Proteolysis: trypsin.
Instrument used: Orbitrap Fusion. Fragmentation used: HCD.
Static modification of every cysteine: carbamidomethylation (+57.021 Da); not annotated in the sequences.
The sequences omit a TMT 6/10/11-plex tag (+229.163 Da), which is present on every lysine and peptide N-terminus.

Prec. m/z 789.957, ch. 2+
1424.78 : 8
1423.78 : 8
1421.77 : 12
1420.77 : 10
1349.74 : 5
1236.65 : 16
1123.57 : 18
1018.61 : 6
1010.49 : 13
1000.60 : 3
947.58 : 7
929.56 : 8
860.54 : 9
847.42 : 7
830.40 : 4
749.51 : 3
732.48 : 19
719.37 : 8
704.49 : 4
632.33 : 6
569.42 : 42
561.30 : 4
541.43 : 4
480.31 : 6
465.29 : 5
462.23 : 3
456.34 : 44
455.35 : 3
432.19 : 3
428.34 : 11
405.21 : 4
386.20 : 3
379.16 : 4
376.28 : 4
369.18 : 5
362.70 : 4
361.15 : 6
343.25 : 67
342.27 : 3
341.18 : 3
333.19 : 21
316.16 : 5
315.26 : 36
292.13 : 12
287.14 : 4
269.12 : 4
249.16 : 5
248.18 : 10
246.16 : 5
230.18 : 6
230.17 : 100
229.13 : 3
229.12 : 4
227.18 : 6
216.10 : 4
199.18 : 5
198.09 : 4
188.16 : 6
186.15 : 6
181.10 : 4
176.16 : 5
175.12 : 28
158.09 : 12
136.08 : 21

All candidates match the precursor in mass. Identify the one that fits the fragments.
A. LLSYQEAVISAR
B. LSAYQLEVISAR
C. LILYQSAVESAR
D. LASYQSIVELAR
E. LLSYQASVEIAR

Candidate C.

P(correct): 0.99
Interpreted peaks:
- 230.17: whole tag
- 343.25: b1
- 456.34: b2
- 569.42: b3
- 315.26: a1
- 175.12: y1
- 333.19: y3
- 136.08: immonium Y
- 732.48: b4
- 1123.57: y10
- 1236.65: y11
- 1010.49: y9
- 158.09: y1-NH3
- 292.13: int YQ
- 428.34: a2
- 860.54: b5
- 929.56: b6-H2O
- 719.37: y7
- 947.58: b6
- 847.42: y8
- 361.15: int YQS-H2O
- 1018.61: b7
- 632.33: y6
- 227.18: int IL
- 246.16: y2
- 316.16: y3-NH3
- 199.18: int IL-CO
- 216.10: int QS
- 379.16: int YQS
- 405.21: int LYQ
- 198.09: int QS-H2O
- 541.43: a3
- 704.49: a4
- 561.30: y5
- 229.12: int VE
- 287.14: int QSA
- 830.40: y8-NH3
- 269.12: int QSA-H2O
- 229.13: y2-NH3
- 1000.60: b7-H2O
- 386.20: int QSAV
- 462.23: y4